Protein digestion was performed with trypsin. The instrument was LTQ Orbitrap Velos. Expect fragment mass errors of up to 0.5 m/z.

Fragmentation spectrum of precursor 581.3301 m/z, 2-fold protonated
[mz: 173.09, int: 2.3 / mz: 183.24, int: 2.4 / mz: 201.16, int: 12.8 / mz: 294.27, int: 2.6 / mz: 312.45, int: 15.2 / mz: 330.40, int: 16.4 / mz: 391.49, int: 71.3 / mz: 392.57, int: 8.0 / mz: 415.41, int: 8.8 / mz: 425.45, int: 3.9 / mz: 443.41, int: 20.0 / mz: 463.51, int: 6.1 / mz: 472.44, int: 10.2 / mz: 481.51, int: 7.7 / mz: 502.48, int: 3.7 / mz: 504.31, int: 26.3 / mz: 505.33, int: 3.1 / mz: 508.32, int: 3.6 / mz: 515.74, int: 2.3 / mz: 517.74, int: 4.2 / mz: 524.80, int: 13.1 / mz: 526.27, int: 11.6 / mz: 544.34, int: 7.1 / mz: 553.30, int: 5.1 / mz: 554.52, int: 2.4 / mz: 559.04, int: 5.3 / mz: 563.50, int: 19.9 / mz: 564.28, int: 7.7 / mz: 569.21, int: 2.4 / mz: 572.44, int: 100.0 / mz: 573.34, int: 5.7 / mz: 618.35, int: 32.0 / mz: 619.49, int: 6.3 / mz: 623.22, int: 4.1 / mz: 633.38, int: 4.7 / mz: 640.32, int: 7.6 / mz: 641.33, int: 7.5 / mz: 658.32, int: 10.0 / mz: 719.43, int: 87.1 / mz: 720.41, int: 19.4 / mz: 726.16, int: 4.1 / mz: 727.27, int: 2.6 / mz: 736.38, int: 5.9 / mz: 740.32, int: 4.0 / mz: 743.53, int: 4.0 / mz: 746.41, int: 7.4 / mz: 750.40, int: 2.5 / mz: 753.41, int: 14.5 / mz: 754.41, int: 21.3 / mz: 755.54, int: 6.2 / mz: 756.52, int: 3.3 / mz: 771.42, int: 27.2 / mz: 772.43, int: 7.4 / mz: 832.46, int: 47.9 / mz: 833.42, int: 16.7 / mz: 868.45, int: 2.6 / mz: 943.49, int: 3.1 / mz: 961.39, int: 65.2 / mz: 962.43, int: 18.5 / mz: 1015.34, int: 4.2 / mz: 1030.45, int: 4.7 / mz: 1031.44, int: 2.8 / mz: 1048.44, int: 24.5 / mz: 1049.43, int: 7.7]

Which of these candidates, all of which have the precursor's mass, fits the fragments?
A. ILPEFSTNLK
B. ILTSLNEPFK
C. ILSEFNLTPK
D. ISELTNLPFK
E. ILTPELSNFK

Answer: D
For the b and y ions, the match counts are 3 for A, 8 for B, 6 for C, 18 for D and 8 for E.

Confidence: confident
Identified fragments:
- 572.44: precursor-H2O++
- 719.43: y6+
- 961.39: y8+
- 832.46: y7+
- 618.35: y5+
- 771.42: b7+
- 504.31: y4+
- 1048.44: y9+
- 754.41: b7-NH3+
- 443.41: b4+
- 720.41: y6+ M+1
- 962.43: y8+ M+1
- 833.42: y7+ M+1
- 753.41: b7-H2O+
- 524.80: y9++
- 201.16: b2+
- 526.27: b5-H2O+
- 472.44: y8-H2O++
- 658.32: b6+
- 1049.43: y9+ M+1
- 640.32: b6-H2O+
- 772.43: b7+ M+1
- 544.34: b5+
- 619.49: y5+ M+1
- 755.54: b7-NH3+ M+1
- 505.33: y4+ M+1
- 943.49: y8-H2O+
- 294.27: y2+
- 868.45: b8+
- 183.24: b2-H2O+
- 173.09: a2+